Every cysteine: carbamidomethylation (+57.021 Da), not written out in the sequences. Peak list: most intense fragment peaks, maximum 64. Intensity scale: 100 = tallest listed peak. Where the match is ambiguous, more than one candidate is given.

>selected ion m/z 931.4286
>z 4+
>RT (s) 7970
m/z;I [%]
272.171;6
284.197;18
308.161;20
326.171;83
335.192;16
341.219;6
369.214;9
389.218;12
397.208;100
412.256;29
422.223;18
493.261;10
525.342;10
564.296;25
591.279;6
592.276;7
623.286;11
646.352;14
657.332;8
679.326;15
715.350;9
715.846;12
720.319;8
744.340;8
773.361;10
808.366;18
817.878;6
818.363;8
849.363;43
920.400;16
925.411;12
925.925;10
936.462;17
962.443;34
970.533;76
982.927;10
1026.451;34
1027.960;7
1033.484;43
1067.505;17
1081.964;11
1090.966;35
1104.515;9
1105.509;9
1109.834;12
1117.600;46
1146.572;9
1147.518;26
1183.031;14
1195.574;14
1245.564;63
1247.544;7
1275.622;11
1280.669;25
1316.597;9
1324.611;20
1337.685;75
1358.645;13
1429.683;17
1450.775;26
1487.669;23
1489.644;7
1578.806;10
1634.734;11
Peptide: DPLAPYKSDEEIALESDNTFYEQMKEDAASSTK
Confidence: 99%
Formula: C160H244N38O62S
Calculated mass: 3721.6829 Da
Bonds covered: 22 of 32
Source protein: Pentacotripeptide-repeat region of PRORP domain-containing protein (LtaPh_2017200, A0A640KET7)
Species: Leishmania tarentolae
Order taken from the database: D1-L3, P5-Y6, K7-E11, N18-T19, S31-K33
Assigned peaks:
335.192 → y3
422.223 → y4
493.261 → y5
564.296 → y6
679.326 → y7
808.366 → y8
936.462 → y9
1067.505 → y10
1195.574 → y11
1324.611 → y12
1487.669 → y13
744.340 → y13^2
1634.734 → y14
817.878 → y14^2
925.411 → y16^2
982.927 → y17^2
1026.451 → y18^2
1090.966 → y19^2
1147.518 → y20^2
1183.031 → y21^2
326.171 → b3
397.208 → b4
657.332 → b6
1245.564 → b11
623.286 → b11^2
1358.645 → b12
1429.683 → b13
715.350 → b13^2
1081.964 → y19-H2O^2
308.161 → b3-H2O
369.214 → a4
389.218 → int. PYK
591.279 → int. PYKSD
720.319 → int. PYKSDE
715.846 → b13^2 M+1
Probably mixed in: AVIQLGYFPNITTTAPR (2+, m/z 931.51): y2 272.171, b3 284.197, b4 412.256, b5 525.342, y6 646.352, y9 970.533, y10 1117.600, y11 1280.669, y12 1337.685, y13 1450.775

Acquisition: Species listed for the study: Leishmania tarentolae and Trypanosoma cruzi cruzi. Proteins precipitated in cold ammonium acetate/methanol, digested with trypsin, analysed by nanoLC-MS/MS on a Q Exactive Plus with EASY-nanoLC 1000, label-free. The digest was prepared with trypsin. The method of fragmentation was HCD.